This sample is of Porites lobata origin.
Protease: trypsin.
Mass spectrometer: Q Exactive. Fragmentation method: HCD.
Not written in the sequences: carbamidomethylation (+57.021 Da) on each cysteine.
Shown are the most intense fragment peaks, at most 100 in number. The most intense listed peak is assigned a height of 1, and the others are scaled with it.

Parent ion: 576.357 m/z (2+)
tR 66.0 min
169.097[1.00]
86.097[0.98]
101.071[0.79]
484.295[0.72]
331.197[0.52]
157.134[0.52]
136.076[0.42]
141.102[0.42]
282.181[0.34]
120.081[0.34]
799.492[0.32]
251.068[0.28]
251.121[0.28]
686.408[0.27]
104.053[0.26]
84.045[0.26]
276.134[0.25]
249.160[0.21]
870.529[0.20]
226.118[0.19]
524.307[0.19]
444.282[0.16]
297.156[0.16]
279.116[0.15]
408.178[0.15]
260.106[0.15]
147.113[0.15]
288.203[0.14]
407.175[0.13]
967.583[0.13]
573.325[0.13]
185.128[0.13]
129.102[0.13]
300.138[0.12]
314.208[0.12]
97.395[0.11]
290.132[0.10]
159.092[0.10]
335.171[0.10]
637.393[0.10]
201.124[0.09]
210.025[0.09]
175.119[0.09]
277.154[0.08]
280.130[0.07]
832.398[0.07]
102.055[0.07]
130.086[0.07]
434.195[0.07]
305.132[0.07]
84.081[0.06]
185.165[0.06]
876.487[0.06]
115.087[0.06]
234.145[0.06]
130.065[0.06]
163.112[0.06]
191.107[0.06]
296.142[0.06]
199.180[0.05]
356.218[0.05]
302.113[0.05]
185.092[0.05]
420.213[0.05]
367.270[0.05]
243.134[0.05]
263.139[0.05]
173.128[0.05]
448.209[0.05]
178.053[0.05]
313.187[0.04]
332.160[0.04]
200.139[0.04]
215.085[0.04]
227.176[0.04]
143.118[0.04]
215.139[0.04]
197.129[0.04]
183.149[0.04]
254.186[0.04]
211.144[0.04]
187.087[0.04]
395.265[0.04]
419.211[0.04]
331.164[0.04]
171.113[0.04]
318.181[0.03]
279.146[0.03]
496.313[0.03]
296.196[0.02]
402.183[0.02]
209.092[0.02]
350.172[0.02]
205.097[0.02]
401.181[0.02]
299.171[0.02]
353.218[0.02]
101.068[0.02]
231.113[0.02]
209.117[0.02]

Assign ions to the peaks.
y1 +K	147.113
y2 +S	234.145
y3 +P	331.197
y4 +I	444.282
y5 +E	573.325
y6 +L	686.408
y7 +I	799.492
y8 +A	870.529
y9 +P	967.583
y9 2+	484.295
b2 +AI	185.128
b3 +P	282.181
b4 +A	353.218
y1-H2O	129.102
y1-NH3	130.086
y3-H2O	313.187
a2	157.134
a3	254.186
int. ILE	356.218
int. IPAI	395.265
int. PAILE	524.307
int. PAILEI	637.393
immonium E-H2O	84.045
immonium K-NH3	84.081
immonium L/I	86.097
immonium E	102.055

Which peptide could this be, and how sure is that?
{"AIPAILEIPSK": "99%"}

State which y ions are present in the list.
y1, y2, y3, y4, y5, y6, y7, y8 and y9.

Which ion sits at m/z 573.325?
m/z 573.325 is y5: the last 5 residues (EIPSK), charge 1+.

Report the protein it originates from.
V-type proton ATPase subunit F (PLOB_00049930, A0ABN8PZR5), residues 91 to 101.